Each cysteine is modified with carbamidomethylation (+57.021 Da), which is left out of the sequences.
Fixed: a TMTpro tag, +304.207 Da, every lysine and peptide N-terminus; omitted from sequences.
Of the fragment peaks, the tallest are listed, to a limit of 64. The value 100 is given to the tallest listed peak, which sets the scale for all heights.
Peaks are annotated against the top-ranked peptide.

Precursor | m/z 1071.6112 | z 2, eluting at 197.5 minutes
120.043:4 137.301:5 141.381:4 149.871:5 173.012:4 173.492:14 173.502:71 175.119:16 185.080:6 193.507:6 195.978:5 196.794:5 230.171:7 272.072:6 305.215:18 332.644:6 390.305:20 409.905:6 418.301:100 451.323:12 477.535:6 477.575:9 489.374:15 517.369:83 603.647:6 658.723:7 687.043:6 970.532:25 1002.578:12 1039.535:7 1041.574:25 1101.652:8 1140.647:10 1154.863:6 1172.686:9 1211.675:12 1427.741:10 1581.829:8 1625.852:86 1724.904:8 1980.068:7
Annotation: 175.12 is y1; 970.53 is y8; 1041.57 is y9; 1140.65 is y10; 1211.68 is y11; 1427.74 is y13; 1625.85 is y15; 1724.90 is y16; 418.30 is b1; 517.37 is b2; 1002.58 is b7; 1101.65 is b8; 1172.69 is b9; 390.31 is a1; 489.37 is a2; 305.22 is cleaved tag
Peptide call: LVPTSEAVAPQSQELLR
Est. probability: 0.99
Alternative assignments: none close
Formula: C88[13C]7H161N23[15N]2O30
Calculated mass: 2141.2017 Da
Matched intensity: 67%
Cleavages seen: 8 of 16
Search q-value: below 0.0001
Taxon: Mus musculus
Observed mass: 2141.208 Da
Stretches of unproven order: P3-T4, S5-E6, P10-L16

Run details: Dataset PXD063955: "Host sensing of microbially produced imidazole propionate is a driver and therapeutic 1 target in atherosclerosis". The origin of the sample is Mus musculus. Protease for the digest: trypsin. These are HCD spectra acquired on Orbitrap Fusion.